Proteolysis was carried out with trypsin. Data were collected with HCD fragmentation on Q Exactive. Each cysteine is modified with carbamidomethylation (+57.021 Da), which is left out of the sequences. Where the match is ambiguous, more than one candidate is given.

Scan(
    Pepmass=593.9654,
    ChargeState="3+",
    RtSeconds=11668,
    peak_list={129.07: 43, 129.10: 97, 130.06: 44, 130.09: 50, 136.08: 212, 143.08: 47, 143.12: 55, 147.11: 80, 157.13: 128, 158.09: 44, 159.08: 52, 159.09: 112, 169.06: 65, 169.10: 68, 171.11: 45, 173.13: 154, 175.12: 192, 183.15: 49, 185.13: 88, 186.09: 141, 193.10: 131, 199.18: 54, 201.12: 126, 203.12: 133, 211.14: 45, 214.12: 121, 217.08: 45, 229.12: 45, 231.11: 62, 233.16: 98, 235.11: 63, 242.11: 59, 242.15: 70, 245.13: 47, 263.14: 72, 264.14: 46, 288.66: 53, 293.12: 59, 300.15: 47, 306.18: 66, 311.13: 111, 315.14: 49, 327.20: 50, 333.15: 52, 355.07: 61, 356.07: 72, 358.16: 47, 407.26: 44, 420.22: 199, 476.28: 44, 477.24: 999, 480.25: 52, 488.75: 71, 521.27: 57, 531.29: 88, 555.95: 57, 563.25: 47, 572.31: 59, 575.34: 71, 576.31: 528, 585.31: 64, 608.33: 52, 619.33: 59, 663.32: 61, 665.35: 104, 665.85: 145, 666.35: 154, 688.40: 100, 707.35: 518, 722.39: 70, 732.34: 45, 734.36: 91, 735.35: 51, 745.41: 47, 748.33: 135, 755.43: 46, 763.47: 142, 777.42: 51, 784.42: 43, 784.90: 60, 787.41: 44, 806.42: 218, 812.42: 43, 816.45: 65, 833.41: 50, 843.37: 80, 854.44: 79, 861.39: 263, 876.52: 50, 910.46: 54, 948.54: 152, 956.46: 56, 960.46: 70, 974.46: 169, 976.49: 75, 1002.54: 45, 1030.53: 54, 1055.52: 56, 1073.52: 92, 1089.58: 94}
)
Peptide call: LSSSELDEIVMVGGSTR
Chance of being right: 99%
Molecular formula: C73H126N20O29S
Mass error: +1.3 ppm
Share of listed intensity explained: 38%
Precursor neutral mass: 1778.874 Da
Order taken from the database: L1-S2, S3-D7, E8-I9, G14-T16
Assignments: 158.09 y1-NH3, 173.13 a2, 175.12 y1, 201.12 b2, 214.12 VGG internal, 288.66 y6++, 358.16 ELD internal, 420.22 y4, 477.24 y5, 576.31 y6, 707.35 y7, 732.34 b7, 806.42 y8, 843.37 b8-H2O, 956.46 b9-H2O, 974.46 b9, 1030.53 y10-H2O, 1055.52 b10-H2O, 1073.52 b10